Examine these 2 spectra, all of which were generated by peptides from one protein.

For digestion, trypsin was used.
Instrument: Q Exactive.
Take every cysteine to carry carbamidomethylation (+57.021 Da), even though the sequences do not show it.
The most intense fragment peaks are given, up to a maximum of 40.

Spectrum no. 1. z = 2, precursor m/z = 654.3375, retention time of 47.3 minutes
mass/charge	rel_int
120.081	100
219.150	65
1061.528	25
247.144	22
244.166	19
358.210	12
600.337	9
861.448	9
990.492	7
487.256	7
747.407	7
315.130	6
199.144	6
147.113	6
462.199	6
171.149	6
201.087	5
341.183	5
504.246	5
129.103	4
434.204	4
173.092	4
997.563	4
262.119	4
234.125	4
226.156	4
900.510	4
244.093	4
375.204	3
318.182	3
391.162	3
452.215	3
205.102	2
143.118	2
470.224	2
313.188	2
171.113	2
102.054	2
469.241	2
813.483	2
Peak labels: y1 at 147.113 | y2 at 244.166 | y3 at 358.210 | y4 at 487.256 | y5 at 600.337 | y6 at 747.407 | y7 at 861.448 | y8 at 990.492 | y9 at 1061.528 | b2 at 247.144 | b3 at 318.182 | y1-H2O at 129.103 | y2-H2O at 226.156 | y3-NH3 at 341.183 | y4-H2O at 469.241 | y4-NH3 at 470.224 | a2 at 219.150 | internal VA-CO at 143.118 | internal VA at 171.113 | internal AE-CO at 173.092 | internal AE at 201.087 | internal NF-CO at 234.125 | internal EN at 244.093 | internal NF at 262.119 | internal AEN at 315.130 | internal NFL at 375.204 | internal ENF at 391.162 | internal AENF at 462.199 | internal ENFL at 504.246 | immonium E at 102.054 | immonium F at 120.081
Candidate peptides: {"FVAENFLENPK": 0.99}

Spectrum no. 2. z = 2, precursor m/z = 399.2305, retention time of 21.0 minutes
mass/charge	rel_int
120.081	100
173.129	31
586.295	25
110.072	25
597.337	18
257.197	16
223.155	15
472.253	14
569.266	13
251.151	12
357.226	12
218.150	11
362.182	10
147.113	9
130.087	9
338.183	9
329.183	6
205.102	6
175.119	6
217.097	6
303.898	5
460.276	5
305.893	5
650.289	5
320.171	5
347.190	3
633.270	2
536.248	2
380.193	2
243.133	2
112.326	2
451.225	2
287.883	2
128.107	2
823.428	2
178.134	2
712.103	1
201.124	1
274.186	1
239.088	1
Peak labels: y1 at 147.113 | y2 at 218.150 | y3 at 347.190 | y4 at 460.276 | y5 at 597.337 | b2 at 201.124 | b3 at 338.183 | y1-NH3 at 130.087 | y3-H2O at 329.183 | b3-H2O at 320.171 | a2 at 173.129 | internal HIE-H2O at 362.182 | internal HIE at 380.193 | immonium H at 110.072
Candidate peptides: {"SIHIEAK": 0.99}

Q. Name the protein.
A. Uridine phosphorylase (deoD, S6A9A9, Treponema pedis).

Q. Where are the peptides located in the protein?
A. SIHIEAK (2-8), FVAENFLENPK (27-37).

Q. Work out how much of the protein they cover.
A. The covered part amounts to 18 of 233 residues (8%).